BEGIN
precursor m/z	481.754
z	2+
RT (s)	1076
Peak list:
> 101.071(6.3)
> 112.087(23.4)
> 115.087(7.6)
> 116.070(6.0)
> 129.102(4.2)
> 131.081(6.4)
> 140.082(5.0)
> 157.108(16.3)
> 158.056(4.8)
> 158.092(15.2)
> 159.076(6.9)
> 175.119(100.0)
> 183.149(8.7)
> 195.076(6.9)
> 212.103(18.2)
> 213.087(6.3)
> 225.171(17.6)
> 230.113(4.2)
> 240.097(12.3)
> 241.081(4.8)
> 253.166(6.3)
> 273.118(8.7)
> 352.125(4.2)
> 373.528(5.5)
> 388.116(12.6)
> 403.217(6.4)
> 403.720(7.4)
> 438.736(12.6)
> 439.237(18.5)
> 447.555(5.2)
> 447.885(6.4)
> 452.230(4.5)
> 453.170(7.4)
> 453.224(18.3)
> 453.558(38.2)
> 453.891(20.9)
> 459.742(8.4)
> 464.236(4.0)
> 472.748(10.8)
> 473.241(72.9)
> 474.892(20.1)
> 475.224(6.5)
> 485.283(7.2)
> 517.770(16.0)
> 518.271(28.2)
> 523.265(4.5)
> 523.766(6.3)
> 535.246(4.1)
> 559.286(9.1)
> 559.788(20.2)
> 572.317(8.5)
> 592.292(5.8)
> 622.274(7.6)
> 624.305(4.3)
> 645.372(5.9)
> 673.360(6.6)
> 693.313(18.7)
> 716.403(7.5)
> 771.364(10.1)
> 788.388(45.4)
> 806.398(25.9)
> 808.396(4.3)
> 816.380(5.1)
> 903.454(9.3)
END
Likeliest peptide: RLASGSTDR (99%)
Modified residues: none
Theoretical neutral mass: 961.4941 Da
Explained intensity: 47%
Backbone bonds with an ion: 8 of 8
Protein: Ribosome biogenesis protein WDR12 (WDR12, Q9GZL7)
Residues: 311-319
Observed mass: 961.493 Da
Residues whose order the peaks leave open: none
Peak annotations: immonium R-17 = 112.087 | int AS-28 = 131.081 | y(1)-18 = 157.108 | y(1)-17 = 158.092 | int AS = 159.076 | y(1) = 175.119 | b(2)-17 = 253.166 | y(2)-17 = 273.118 | prec-18^2 = 472.748 | prec-17^2 = 473.241 | b(5) = 485.283 | y(5) = 535.246 | b(6) = 572.317 | y(6) = 622.274 | b(7) = 673.360 | y(7) = 693.313 | b(8)-17 = 771.364 | b(8) = 788.388 | y(8) = 806.398

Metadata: The sample is from Homo sapiens. Proteins were digested with trypsin. Ions fragmented via HCD.